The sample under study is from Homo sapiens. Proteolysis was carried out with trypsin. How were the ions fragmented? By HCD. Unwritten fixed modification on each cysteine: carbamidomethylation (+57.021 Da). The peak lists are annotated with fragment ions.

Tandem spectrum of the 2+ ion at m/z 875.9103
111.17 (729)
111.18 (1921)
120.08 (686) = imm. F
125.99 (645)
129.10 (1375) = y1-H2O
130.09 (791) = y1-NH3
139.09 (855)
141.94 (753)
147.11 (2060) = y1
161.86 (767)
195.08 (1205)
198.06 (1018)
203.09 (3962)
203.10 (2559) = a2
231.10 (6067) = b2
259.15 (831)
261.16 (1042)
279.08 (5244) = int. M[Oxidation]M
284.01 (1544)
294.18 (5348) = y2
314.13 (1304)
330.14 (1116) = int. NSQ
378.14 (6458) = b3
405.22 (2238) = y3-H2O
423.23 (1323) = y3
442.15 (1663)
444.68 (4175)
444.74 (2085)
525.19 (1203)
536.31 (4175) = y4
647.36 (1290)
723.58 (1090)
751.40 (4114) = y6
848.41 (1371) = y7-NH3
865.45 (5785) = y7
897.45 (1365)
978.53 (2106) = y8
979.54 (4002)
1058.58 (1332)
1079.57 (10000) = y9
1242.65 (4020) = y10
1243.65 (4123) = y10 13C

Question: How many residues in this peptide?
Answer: Number of residues: 14.

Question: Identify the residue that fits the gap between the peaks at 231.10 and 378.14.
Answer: The observed gap, 147.04, agrees with the residue mass of methionine (M) with oxidation, 147.04.

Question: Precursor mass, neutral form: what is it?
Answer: 1749.806 Da; that is (m/z − 1.00728) times 2.

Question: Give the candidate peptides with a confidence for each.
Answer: TEM[Oxidation]MYTINSQLEFK
How sure: fairly high, 90%
Alternatives: TEMM[Oxidation]YTINSQLEFK (very low, 10%)
The site of the modification is ambiguous.

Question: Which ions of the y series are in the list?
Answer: y1, y2, y3, y4, y6, y7, y8, y9 and y10.

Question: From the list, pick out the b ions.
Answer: b2 and b3.

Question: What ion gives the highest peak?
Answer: m/z 1079.57 is y9: the last 9 residues (TINSQLEFK), charge 1+.